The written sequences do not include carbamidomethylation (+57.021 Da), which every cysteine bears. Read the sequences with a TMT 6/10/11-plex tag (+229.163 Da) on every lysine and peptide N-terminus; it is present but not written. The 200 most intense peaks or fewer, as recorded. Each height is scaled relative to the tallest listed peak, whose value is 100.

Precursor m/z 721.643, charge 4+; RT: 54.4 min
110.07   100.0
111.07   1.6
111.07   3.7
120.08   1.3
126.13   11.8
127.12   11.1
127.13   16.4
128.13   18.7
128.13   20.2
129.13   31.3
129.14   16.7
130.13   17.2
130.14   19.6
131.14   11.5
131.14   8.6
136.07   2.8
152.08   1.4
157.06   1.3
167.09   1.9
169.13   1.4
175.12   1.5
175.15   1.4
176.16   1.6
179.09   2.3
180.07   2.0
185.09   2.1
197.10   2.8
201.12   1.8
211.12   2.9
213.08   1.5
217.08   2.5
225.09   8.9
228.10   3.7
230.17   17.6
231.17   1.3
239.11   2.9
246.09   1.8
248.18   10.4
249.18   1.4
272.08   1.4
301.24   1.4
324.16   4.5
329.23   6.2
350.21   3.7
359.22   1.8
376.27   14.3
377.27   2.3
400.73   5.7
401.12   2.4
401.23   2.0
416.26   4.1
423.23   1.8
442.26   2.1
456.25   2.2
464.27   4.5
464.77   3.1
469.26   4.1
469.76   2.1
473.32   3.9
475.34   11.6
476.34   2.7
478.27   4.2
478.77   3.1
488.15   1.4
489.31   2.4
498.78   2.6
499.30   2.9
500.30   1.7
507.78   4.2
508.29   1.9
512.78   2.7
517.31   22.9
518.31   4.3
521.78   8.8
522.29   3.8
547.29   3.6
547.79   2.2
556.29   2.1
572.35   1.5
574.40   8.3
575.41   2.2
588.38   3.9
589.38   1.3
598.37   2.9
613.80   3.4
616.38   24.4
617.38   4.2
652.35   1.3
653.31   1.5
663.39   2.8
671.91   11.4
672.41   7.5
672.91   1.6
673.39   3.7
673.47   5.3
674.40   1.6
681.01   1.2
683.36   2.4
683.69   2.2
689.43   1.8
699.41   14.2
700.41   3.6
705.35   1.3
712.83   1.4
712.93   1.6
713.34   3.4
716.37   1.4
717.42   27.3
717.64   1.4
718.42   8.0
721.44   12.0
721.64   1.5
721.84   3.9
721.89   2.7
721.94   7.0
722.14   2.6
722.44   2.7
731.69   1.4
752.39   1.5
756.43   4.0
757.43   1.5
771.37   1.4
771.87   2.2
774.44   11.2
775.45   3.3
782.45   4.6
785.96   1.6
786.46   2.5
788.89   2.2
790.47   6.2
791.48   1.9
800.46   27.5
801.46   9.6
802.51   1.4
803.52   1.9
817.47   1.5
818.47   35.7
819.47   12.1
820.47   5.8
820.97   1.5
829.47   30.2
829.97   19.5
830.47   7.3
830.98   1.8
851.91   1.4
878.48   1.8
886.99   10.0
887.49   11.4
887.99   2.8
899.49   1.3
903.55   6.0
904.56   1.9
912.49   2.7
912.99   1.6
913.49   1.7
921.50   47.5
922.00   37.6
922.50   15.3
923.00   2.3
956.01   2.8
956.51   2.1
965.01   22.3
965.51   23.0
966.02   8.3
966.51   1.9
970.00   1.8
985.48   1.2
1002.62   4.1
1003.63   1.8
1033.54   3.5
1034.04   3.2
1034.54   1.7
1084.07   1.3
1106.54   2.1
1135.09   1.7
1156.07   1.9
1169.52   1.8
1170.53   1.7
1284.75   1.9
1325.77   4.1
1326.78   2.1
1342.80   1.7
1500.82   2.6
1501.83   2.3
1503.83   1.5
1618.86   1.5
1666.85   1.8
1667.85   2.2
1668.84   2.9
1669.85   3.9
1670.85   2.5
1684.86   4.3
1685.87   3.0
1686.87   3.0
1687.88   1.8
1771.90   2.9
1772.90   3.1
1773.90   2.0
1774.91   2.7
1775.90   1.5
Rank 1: VSTVTTHSS(-18.01)DSEVPSRVTEVVVK
How sure: likely, 75%
Not ruled out: VSTVTTHS(-18.01)SDSEVPSRVTEVVVK [long shot, 10%]
Observed mass: 2882.543 Da
Ion assignments, assuming the first: y1 = 376.27; y2 = 475.34; y3 = 574.40; y4 = 673.47; y5 = 802.51; y6 = 903.55; y7 = 1002.62; y10 = 1342.80; y10^2 = 671.91; y12^2 = 785.96; y13^2 = 829.47; y14^2 = 886.99; y15^2 = 921.50; y16^2 = 965.01; y17^2 = 1033.54; y18^2 = 1084.07; b1 = 329.23; b2 = 416.26; b3 = 517.31; b4 = 616.38; b5 = 717.42; b6 = 818.47; b7^2 = 478.27; b8^2 = 521.78; b9^2 = 556.29; b10^2 = 613.80; b13^2 = 771.37; y10-NH3 = 1325.77; y10-NH3^2 = 663.39; y11-NH3^2 = 712.93; y14-NH3^2 = 878.48; y15-H2O^2 = 912.49; y16-H2O^2 = 956.01; b3-H2O = 499.30; b4-H2O = 598.37; b5-H2O = 699.41; b6-H2O = 800.46; b7-H2O^2 = 469.26; b8-H2O^2 = 512.78; b9-H2O^2 = 547.29; b12-H2O^2 = 712.83; a1 = 301.24; a3 = 489.31; a4 = 588.38; a5 = 689.43; a6 = 790.47; p^4 = 721.64; int(SS(-18.01)) = 157.06; int(PS) = 185.09; int(HS-CO) = 197.10; int(TV) = 201.12; int(TH-CO) = 211.12; int(SE) = 217.08; int(HS) = 225.09; int(TH) = 239.11; int(SS(-18.01)D) = 272.08; int(S(-18.01)DSE) = 401.12; imm H = 110.07; intact tag = 230.17; tag reporter = 126.13; tag reporter = 127.12; tag reporter = 127.13; tag reporter = 128.13; tag reporter = 128.13; tag reporter = 129.13; tag reporter = 129.14; tag reporter = 130.13; tag reporter = 130.14; tag reporter = 131.14; tag reporter = 131.14; imm H M+1 = 111.07; intact tag M+1 = 231.17; y1 M+1 = 377.27; b7-H2O^2 M+1 = 469.76; y2 M+1 = 476.34; b7^2 M+1 = 478.77; b3-H2O M+1 = 500.30; b3 M+1 = 518.31; b8^2 M+1 = 522.29; b9-H2O^2 M+1 = 547.79; y3 M+1 = 575.41; a4 M+1 = 589.38; b4 M+1 = 617.38; y10^2 M+1 = 672.41; y10^2 M+2 = 672.91; b5-H2O M+1 = 700.41; b5 M+1 = 718.42; p^4 M+1 = 721.89; p^4 M+2 = 722.14; b13^2 M+1 = 771.87; y12^2 M+1 = 786.46; a6 M+1 = 791.48; b6-H2O M+1 = 801.46; b6 M+1 = 819.47; b6 M+2 = 820.47; y13^2 M+1 = 829.97; y13^2 M+2 = 830.47; y13^2 M+3 = 830.98; y14^2 M+1 = 887.49; y14^2 M+2 = 887.99; y6 M+1 = 904.56; y15-H2O^2 M+1 = 912.99; y15-H2O^2 M+2 = 913.49; y15^2 M+1 = 922.00; y15^2 M+2 = 922.50; y15^2 M+3 = 923.00; y16-H2O^2 M+1 = 956.51; y16^2 M+1 = 965.51; y16^2 M+2 = 966.02; y16^2 M+3 = 966.51; y7 M+1 = 1003.63; y17^2 M+1 = 1034.04; y17^2 M+2 = 1034.54; y10-NH3 M+1 = 1326.78

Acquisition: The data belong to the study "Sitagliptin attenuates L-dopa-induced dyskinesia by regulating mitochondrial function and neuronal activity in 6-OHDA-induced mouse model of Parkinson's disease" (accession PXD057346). The sample was obtained from Mus musculus. Protein digestion was performed with trypsin. Spectra from Orbitrap Exploris 240, fragmentation method HCD.